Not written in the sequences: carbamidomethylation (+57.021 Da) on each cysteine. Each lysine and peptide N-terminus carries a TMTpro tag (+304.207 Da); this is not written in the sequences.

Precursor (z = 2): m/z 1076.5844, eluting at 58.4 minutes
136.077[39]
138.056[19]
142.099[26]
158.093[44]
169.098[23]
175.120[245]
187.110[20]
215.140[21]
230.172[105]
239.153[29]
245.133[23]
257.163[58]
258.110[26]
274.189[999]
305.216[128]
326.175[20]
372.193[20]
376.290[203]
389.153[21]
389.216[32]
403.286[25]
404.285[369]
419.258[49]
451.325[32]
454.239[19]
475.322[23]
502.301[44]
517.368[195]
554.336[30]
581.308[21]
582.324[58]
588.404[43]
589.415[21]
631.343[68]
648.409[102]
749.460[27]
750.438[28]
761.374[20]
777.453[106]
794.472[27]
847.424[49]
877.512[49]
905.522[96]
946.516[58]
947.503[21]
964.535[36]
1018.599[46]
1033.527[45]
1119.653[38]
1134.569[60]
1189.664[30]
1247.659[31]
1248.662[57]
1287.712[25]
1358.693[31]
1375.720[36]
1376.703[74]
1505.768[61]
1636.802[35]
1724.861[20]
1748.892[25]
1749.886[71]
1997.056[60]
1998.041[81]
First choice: VLMEQLTSVSEELDVR
Certainty: high, 99%
Chemical formula: C86[13C]7H159N21[15N]2O32S
Calculated mass: 2151.1418 Da
Intensity explained: 72%
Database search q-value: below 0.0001
Protein's organism: Mus musculus
Order not fixed by the main ion series: S8-V9, S10-E11
Labelled peaks:
m/z 158.093: y1-NH3
m/z 169.098: internal-SV-H2O
m/z 175.120: y1
m/z 187.110: internal-SV
m/z 215.140: internal-LT
m/z 245.133: internal-LM
m/z 257.163: y2-NH3
m/z 258.110: internal-EQ
m/z 274.189: y2
m/z 305.216: tag ion
m/z 372.193: y3-NH3
m/z 376.290: a1
m/z 389.153: internal-MEQ
m/z 389.216: y3
m/z 404.285: b1
m/z 502.301: y4
m/z 517.368: b2
m/z 631.343: y5
m/z 648.409: b3
m/z 749.460: a4
m/z 777.453: b4
m/z 847.424: y7
m/z 905.522: b5
m/z 1018.599: b6
m/z 1033.527: y9
m/z 1119.653: b7
m/z 1134.569: y10
m/z 1189.664: b8-NH3
m/z 1247.659: y11
m/z 1358.693: y12-NH3
m/z 1375.720: y12
m/z 1748.892: y15

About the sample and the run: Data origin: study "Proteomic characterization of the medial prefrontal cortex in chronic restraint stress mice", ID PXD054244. organism=Mus musculus. Digestion of the proteins employed trypsin. Recorded on Orbitrap Fusion Lumos.